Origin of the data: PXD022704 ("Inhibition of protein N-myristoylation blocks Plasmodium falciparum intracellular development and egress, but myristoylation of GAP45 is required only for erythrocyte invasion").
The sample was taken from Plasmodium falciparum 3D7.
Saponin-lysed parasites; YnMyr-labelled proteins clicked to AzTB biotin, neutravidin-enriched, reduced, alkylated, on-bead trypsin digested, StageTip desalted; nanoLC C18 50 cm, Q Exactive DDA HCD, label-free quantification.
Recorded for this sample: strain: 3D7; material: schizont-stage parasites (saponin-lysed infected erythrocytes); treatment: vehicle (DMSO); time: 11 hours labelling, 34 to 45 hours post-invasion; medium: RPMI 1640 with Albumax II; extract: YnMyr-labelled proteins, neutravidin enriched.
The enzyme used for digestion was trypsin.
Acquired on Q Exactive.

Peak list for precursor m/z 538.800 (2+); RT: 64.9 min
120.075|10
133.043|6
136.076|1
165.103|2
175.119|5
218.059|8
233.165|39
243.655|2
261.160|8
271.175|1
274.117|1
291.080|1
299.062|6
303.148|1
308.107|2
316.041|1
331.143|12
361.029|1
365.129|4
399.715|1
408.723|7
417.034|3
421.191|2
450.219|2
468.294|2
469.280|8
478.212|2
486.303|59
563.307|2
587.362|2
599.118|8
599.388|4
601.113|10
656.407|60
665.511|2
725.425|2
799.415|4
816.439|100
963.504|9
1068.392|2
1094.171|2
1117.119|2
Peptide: LFC(+57.02)GLPTIR
P(correct): 99%
Chemical formula: C49H81N13O12S | Source protein: Merozoite surface protein P92 (PF92, Q8ID66) | Protein positions: 258-266 | Protein's organism: Plasmodium falciparum | Order taken from the database: P6-I8
Fragment matches:
ion	m/z
y1+	175.119
y4+	486.303
y4++	243.655
y5+	599.388
y6+	656.407
y7+	816.439
y7++	408.723
y8+	963.504
b2+	261.160
b3+	421.191
b4+	478.212
y2-NH3+	271.175
y4-H2O+	468.294
y4-NH3+	469.280
y7-NH3+	799.415
y7-H2O++	399.715
a2+	233.165
a4+	450.219
int. C(+57.02)G	218.059
int. FC(+57.02)	308.107
int. C(+57.02)GL	331.143
int. FC(+57.02)G	365.129
C(cam) immonium	133.043